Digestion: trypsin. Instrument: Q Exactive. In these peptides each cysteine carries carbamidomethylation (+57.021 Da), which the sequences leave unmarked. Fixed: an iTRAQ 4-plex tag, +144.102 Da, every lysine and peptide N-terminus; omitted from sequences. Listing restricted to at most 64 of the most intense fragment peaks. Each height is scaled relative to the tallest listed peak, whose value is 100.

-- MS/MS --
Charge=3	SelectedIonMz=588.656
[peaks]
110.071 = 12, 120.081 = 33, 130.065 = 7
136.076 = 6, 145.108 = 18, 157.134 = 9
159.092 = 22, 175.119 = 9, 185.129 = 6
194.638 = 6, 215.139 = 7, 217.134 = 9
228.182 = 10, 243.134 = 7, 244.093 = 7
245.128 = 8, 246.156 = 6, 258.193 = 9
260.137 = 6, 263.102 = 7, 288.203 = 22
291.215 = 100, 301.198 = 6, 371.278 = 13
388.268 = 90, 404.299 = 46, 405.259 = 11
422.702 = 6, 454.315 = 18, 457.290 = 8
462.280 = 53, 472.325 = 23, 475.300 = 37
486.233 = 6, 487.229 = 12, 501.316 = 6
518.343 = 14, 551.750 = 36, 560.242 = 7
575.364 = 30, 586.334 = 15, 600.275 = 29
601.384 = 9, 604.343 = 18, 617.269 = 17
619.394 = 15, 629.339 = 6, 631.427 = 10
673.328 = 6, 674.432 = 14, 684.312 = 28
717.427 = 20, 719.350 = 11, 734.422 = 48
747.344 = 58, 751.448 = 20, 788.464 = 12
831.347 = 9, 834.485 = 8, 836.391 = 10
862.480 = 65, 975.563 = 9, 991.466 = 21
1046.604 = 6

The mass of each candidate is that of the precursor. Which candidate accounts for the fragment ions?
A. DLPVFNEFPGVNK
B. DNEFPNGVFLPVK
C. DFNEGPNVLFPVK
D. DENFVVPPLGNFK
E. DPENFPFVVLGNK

DPENFPFVVLGNK (E).

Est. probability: 99%
Interpreted peaks: 291.215 y1 | 405.259 y2 | 462.280 y3 | 575.364 y4 | 674.432 y5 | 260.137 b1 | 486.233 b3 | 600.275 b4 | 747.344 b5 | 991.466 b7 | 719.350 a5 | 120.081 immonium F | 145.108 intact tag